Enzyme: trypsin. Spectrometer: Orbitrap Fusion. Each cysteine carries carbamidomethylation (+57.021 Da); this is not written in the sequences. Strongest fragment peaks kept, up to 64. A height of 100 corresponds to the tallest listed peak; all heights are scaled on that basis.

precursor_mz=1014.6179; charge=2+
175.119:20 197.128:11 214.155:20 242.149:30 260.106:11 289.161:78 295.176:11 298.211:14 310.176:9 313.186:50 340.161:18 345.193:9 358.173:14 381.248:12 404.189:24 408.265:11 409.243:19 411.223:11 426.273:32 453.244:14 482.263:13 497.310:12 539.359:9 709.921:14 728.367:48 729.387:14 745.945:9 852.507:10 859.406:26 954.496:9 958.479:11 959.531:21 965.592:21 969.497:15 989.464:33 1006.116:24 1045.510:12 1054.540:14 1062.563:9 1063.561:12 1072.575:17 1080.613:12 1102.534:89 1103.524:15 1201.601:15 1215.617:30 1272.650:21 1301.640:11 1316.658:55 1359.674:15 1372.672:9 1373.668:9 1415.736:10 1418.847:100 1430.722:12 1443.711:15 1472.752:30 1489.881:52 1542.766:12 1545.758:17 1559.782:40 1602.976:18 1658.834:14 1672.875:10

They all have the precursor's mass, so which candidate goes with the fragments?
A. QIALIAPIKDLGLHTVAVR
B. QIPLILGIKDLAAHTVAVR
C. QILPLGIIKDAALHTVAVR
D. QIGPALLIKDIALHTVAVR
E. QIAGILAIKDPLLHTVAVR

The answer is A. Matching the b and y ions to the spectrum gives 12 for A, 2 for B, 2 for C, 2 for D and 3 for E.

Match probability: 0.99
Identified fragments: 175.119 y1 | 214.155 a2 | 242.149 b2 | 295.176 b3-H2O | 298.211 internal IAL | 313.186 b3 | 408.265 b4-H2O | 409.243 b4-NH3 | 426.273 b4 | 539.359 b5 | 709.921 y13++ | 852.507 y8 | 965.592 y9 | 1006.116 p-NH3++ | 1080.613 y10 | 1418.847 y13 | 1489.881 y14 | 1602.976 y15
Probably co-isolated: TAGGALSGVTIGSVMPNLDGGR (2+), giving 289.161 y3 | 358.173 b5 | 404.189 y4 | 728.367 y7 | 859.406 y8 | 958.479 y9 | 1045.510 y10 | 1102.534 y11 | 1215.617 y12 | 1316.658 y13 | 1415.736 y14 | 1472.752 y15 | 1559.782 y16 | 1672.875 y17